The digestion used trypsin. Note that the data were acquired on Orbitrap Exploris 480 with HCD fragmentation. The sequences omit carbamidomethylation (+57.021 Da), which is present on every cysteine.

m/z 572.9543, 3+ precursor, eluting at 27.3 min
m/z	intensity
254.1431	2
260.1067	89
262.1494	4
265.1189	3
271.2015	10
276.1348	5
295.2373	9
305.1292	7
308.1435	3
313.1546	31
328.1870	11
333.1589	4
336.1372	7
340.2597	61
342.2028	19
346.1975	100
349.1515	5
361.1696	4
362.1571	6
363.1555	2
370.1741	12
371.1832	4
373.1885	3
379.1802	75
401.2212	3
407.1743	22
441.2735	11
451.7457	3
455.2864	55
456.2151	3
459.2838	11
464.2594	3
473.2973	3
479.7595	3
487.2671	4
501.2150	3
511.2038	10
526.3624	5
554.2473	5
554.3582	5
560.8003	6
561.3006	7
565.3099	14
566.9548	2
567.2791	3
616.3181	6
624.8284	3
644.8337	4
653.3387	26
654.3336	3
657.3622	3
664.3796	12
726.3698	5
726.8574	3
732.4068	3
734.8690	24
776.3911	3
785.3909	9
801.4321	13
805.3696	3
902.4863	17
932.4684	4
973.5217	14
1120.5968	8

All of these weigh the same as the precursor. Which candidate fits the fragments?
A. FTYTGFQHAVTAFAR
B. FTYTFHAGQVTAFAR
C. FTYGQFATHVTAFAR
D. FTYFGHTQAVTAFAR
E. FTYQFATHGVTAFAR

C, that is, FTYGQFATHVTAFAR.

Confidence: confident
Interpreted peaks: 464.2594 = y4, 565.3099 = y5, 664.3796 = y6, 801.4321 = y7, 401.2212 = y7^2+, 902.4863 = y8, 451.7457 = y8^2+, 973.5217 = y9, 487.2671 = y9^2+, 1120.5968 = y10, 560.8003 = y10^2+, 624.8284 = y11^2+, 653.3387 = y12^2+, 734.8690 = y13^2+, 785.3909 = y14^2+, 616.3181 = y11-17^2+, 644.8337 = y12-17^2+, 776.3911 = y14-18^2+, 566.9548 = parent-18^3+, 567.2791 = parent-17^3+, 349.1515 = internal-YGQ, 561.3006 = y10^2+ M+1